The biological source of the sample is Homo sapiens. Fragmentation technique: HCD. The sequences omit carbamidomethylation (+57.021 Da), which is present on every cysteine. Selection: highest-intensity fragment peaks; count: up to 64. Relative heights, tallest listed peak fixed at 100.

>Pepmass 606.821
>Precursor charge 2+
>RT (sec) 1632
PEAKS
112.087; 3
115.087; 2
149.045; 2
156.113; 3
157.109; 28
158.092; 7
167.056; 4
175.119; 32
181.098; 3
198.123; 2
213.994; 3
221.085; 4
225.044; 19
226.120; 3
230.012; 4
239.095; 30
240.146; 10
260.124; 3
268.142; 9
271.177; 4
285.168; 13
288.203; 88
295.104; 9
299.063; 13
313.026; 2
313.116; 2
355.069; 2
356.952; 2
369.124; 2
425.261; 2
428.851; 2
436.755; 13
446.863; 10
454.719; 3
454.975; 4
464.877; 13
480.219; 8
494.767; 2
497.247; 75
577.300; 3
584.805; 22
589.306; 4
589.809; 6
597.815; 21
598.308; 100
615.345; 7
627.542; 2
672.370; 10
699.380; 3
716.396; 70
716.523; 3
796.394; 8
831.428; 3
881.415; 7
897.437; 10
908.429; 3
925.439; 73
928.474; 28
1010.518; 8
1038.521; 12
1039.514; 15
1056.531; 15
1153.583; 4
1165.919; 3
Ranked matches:
1. RQPDTPTELR (firm)
Elemental formula: C50H85N17O18
Calculated mass: 1211.6258 Da
Matched intensity: 71%
From protein: Maleylacetoacetate isomerase (GSTZ1, O43708)
Peak assignments: 175.119 [y1 +R]; 288.203 [y2 +L]; 615.345 [y5 +PTE]; 716.396 [y6 +T]; 831.428 [y7 +D]; 928.474 [y8 +P]; 1056.531 [y9 +Q]; 285.168 [b2 +RQ]; 497.247 [b4 +PD]; 796.394 [b7 +TPT]; 925.439 [b8 +E]; 1038.521 [b9 +L]; 157.109 [y1-H2O]; 158.092 [y1-NH3]; 271.177 [y2-NH3]; 1039.514 [y9-NH3]; 268.142 [b2-NH3]; 480.219 [b4-NH3]; 597.815 [precursor-H2O++]; 598.308 [precursor-NH3++]; 198.123 [QP-CO internal]; 226.120 [QP internal]; 112.087 [R-NH3 immonium]